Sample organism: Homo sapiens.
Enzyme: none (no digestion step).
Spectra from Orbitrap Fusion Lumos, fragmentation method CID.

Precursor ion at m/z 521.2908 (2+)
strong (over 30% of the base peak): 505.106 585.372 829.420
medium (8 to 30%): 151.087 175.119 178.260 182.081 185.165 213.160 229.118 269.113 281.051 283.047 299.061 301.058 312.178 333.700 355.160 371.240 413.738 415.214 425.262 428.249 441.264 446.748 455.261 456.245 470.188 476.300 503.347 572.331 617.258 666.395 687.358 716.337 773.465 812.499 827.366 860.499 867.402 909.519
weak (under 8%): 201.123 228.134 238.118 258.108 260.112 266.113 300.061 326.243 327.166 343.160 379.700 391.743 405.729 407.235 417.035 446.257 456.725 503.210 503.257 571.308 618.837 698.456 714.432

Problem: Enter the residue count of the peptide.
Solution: Peptide length = 9 residues.

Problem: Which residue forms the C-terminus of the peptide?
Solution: Tyrosine, symbol Y.

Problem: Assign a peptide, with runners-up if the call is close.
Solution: IVLGRAYSY - 99%

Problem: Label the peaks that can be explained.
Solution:
182.08 y1
185.17 a2
213.16 b2
269.11 y2
326.24 b3
415.21 y7 2+
503.21 y4
716.34 y6
773.47 b7
829.42 y7
860.50 b8
Likely interfering peptide: VENLPRTVI/2 at m/z 520.81, with b2 229.12, b3 343.16, b4 456.25, y5 585.37, y6 698.46, y7 812.50, b8 909.52